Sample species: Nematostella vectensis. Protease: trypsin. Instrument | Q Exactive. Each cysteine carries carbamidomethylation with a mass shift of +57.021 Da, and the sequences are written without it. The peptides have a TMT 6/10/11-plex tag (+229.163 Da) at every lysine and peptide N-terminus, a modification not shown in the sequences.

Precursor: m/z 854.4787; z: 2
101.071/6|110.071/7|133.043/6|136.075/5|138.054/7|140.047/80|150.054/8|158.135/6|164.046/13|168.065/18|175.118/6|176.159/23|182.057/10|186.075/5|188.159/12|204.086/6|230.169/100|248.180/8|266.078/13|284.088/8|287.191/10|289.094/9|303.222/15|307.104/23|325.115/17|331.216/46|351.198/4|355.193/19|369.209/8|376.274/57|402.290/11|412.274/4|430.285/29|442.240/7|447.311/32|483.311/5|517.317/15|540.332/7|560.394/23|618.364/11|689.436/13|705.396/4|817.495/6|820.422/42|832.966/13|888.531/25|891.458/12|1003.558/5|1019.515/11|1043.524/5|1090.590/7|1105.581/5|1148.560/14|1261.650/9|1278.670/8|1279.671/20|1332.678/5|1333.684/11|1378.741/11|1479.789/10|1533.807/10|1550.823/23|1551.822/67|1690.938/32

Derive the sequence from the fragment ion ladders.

Precursor m/z 854.4787, charge 2+, neutral mass 1706.943 Da.

Here is the y series, read from the C-terminus and starting from water plus a proton (19.018):
y1 376.274: +357.256 = K(+229.16)
y2 447.311: +71.037 = A
y3 560.394: +113.083 = L/I
y4 689.436: +129.042 = E
y5 817.495: +128.059 = Q
y6 888.531: +71.036 = A
y7 1003.558: +115.027 = D
y8 1090.590: +87.032 = S
y10 1278.670: +188.080 = a mass that would fit G + M, or S + T
MH+ exceeds the last y ion by 429.28, corresponding to a mass that would fit L/I + S, or T + V, after taking off the terminal +229.16

The b ions, taken from the N-terminus, build up from a proton (1.007):
b1 331.216: +330.209 = T with the terminal +229.16
b2 430.285: +99.069 = V
b3 517.317: +87.032 = S
b4 618.364: +101.047 = T
b5 705.396: +87.032 = S
b6 820.422: +115.026 = D
b7 891.458: +71.036 = A
b8 1019.515: +128.057 = Q
b9 1148.560: +129.045 = E
b10 1261.650: +113.090 = L/I
b11 1332.678: +71.028 = A
Between the last b ion and the whole peptide (MH+ - H2O): 357.26 = K(+229.16)

So the match is TVSTSDAQELAK, and its mass works out to 1706.946 Da. These steps cannot tell L from I.

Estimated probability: 99%
Annotation: 101.071 is imm. Q | 230.169 is tag ion | 303.222 is a1 | 331.216 is b1 | 376.274 is y1 | 402.290 is a2 | 412.274 is b2-H2O | 430.285 is b2 | 447.311 is y2 | 517.317 is b3 | 560.394 is y3 | 618.364 is b4 | 689.436 is y4 | 705.396 is b5 | 817.495 is y5 | 820.422 is b6 | 888.531 is y6 | 891.458 is b7 | 1003.558 is y7 | 1019.515 is b8 | 1090.590 is y8 | 1148.560 is b9 | 1261.650 is b10 | 1278.670 is y10 | 1332.678 is b11